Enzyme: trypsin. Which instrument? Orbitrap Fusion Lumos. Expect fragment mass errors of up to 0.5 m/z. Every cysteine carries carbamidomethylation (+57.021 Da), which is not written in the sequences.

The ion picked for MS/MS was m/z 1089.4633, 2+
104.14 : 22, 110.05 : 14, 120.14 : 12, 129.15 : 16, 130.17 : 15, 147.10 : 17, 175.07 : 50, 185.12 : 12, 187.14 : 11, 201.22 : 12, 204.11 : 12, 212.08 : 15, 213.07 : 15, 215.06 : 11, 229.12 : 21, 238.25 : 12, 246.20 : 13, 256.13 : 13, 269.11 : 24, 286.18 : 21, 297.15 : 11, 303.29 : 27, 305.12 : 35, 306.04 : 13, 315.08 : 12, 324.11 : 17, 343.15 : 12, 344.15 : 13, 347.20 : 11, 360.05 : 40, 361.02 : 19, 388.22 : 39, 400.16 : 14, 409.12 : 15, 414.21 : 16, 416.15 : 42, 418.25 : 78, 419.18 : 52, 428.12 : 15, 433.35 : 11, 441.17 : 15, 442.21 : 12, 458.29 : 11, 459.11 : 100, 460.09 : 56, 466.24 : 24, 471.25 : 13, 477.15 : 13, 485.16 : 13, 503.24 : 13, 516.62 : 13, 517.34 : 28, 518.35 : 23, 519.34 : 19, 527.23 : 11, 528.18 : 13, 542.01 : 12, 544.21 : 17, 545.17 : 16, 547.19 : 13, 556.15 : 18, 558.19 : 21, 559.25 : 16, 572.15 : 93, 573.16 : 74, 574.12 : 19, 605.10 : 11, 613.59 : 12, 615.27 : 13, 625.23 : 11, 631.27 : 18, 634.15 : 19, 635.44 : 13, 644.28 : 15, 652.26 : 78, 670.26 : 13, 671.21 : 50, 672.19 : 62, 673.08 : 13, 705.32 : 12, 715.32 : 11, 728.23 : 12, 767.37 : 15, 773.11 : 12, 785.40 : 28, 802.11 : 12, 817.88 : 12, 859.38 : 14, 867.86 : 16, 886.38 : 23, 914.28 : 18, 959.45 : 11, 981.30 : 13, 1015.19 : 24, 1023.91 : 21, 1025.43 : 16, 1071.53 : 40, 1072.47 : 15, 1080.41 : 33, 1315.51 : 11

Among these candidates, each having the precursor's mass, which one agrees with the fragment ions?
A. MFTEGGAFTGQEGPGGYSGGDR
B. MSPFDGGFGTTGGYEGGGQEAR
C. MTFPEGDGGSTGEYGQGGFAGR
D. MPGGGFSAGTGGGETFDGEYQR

The peptide is MPGGGFSAGTGGGETFDGEYQR (D). Matched b and y fragment ions: 3 for A, 7 for B, 7 for C and 17 for D.

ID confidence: 99%
Peak assignments:
- 120.14: imm(F)
- 175.07: y1+
- 229.12: b2+
- 286.18: b3+
- 315.08: a4+
- 343.15: b4+
- 400.16: b5+
- 466.24: y3+
- 547.19: b6+
- 634.15: b7+
- 652.26: y5+
- 705.32: b8+
- 767.37: y6+
- 914.28: y7+
- 959.45: b12-H2O+
- 1023.91: y21++
- 1080.41: p-H2O++
- 1315.51: y12+